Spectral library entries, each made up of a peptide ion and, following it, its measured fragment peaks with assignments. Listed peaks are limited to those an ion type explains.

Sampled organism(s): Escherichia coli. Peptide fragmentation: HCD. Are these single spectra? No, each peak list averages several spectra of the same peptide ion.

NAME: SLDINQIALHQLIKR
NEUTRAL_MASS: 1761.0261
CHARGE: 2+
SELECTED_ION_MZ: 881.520
- 173.130 | 29 a2+
- 175.120 | 53 y1+
- 201.125 | 63 b2+
- 303.216 | 24 y2+
- 316.153 | 76 b3+
- 667.408 | 31 y11++
- 723.950 | 27 y12++
- 724.451 | 27 y12++ M+1
- 781.469 | 25 y13++
- 784.430 | 26 b7+
- 794.500 | 54 y6+
- 873.000 | 51 p-NH3++
- 907.587 | 35 y7+
- 978.630 | 100 y8+
- 1091.710 | 49 y9+
- 1105.596 | 35 b10+
- 1333.819 | 43 y11+
Certainty: secure, 99%

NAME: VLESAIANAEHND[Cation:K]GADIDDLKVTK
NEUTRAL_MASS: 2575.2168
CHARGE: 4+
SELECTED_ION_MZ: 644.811
- 185.166 | 100 a2+
- 189.089 | 5 int(ES-CO)
- 199.073 | 5 int(ES-H2O)
- 201.125 | 8 int(VT)
- 213.161 | 45 b2+
- 215.141 | 19 int(LE-CO)
- 217.084 | 5 int(ES)
- 230.152 | 8 y2-H2O+
- 242.189 | 4 int(LK)
- 243.136 | 11 int(LE)
- 248.163 | 27 y2+
- 270.110 | 7 int(ESA-H2O)
- 288.121 | 8 int(ESA)
- 294.710 | 19 y5++
- 342.208 | 5 b3+
- 347.232 | 21 y3+
- 352.226 | 6 y6++
- 409.741 | 5 y7++
- 466.281 | 6 y8++
- 475.328 | 14 y4+
- 588.412 | 13 y5+
- 655.313 | 5 y18+++
- 693.000 | 4 y19+++
- 693.328 | 9 y19+++ M+1
- 701.805 | 7 b13++
- 703.442 | 14 y6+
- 716.678 | 8 y20+++
- 730.327 | 5 b14++
- 745.682 | 25 y21+++
- 765.844 | 4 b15++
- 777.027 | 14 b22+++
- 788.698 | 32 y22+++
- 800.457 | 4 y7-H2O+
- 818.468 | 22 y7+
- 823.348 | 42 b16++
- 826.395 | 19 y23+++
- 931.555 | 10 y8+
- 937.395 | 11 b18++
- 937.910 | 11 y17-H2O++
- 946.929 | 7 y17++
- 973.432 | 6 y18-H2O++
- 982.442 | 15 y18++
- 985.933 | 5 b19-H2O++
- 994.920 | 17 b19++
- 1038.995 | 5 y19++
- 1046.581 | 6 y9+
- 1065.993 | 4 y20-NH3++
- 1109.525 | 5 y21-NH3++
- 1174.646 | 6 y11+
Certainty: secure, 99%